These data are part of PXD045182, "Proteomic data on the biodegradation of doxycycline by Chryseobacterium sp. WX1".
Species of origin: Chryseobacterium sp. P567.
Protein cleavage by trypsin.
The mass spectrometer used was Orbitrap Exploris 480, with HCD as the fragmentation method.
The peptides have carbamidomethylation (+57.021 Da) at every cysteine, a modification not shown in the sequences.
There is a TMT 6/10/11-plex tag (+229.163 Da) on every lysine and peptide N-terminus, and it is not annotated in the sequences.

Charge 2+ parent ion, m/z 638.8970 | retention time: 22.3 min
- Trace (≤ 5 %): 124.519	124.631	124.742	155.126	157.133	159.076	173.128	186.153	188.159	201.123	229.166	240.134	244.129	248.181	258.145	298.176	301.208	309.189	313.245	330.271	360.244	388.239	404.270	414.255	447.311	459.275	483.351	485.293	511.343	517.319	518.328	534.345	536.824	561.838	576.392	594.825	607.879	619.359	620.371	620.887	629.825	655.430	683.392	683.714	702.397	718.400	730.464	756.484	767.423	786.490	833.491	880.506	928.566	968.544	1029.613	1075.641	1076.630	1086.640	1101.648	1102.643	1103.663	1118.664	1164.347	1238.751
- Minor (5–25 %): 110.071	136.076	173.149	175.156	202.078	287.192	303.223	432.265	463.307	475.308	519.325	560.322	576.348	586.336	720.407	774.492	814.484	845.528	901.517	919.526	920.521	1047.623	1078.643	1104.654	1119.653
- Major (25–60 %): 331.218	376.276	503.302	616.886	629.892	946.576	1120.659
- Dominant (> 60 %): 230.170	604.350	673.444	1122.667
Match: TTATPLSK
Reliability: very high, 99%
PTMs: only the fixed ones; Explained intensity: 54%; Backbone bonds with an ion: 7 of 7; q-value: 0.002; Residues whose order the peaks leave open: none
What each peak is: {"int LS-CO": 173.13, "int LS": 201.12, "whole tag": 230.17, "int PLS": 298.18, "a1": 303.22, "b1": 331.22, "y1": 376.28, "a2": 404.27, "b2-H2O": 414.26, "b2": 432.27, "y2": 463.31, "a3": 475.31, "b3-H2O": 485.29, "b3": 503.30, "y3": 576.39, "b4-H2O": 586.34, "b4": 604.35, "prec-H2O 2+": 629.89, "y4-H2O": 655.43, "y4": 673.44, "b5-H2O": 683.39, "y5-H2O": 756.48, "y5": 774.49, "a6": 786.49, "b6": 814.48, "y6": 845.53, "b7": 901.52, "y7-H2O": 928.57, "y7": 946.58}